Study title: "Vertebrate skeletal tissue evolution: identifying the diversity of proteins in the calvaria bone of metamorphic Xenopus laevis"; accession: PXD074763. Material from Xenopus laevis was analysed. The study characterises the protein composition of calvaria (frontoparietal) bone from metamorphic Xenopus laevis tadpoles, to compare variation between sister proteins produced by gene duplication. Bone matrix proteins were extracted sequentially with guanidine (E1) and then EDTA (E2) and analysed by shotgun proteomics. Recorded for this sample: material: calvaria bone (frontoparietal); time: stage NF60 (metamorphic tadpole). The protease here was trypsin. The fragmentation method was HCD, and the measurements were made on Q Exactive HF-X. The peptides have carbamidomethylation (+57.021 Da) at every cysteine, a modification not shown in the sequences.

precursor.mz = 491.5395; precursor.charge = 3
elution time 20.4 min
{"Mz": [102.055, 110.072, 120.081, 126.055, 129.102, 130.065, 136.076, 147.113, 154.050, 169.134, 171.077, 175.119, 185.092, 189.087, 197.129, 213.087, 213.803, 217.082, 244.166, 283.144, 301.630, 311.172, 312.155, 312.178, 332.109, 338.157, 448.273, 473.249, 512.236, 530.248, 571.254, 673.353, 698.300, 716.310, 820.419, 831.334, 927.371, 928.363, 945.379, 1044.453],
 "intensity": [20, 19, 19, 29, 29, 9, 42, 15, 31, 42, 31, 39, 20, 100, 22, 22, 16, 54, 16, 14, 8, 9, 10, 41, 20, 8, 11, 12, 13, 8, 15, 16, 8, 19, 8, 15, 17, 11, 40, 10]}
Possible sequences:
- SEDPVNDGEW(diox)HR [90%]
Calculated monoisotopic mass: 1471.5964 Da; Bond coverage: 9 of 11; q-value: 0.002; Observed mass: 1471.597 Da
Labelled peaks: immonium E 102.06, immonium H 110.07, int PV-CO 169.13, y1 175.12, int DP-CO 185.09, a2 189.09, int PV 197.13, int DP 213.09, b2 217.08, int PVN 311.17, int DPV 312.16, y2 312.18, b3 332.11, y3-H2O 512.24, y3 530.25, y9(2+) 571.25, y5-H2O 698.30, y5 716.31, y6 831.33, y7-H2O 927.37, y7-NH3 928.36, y7 945.38, y8 1044.45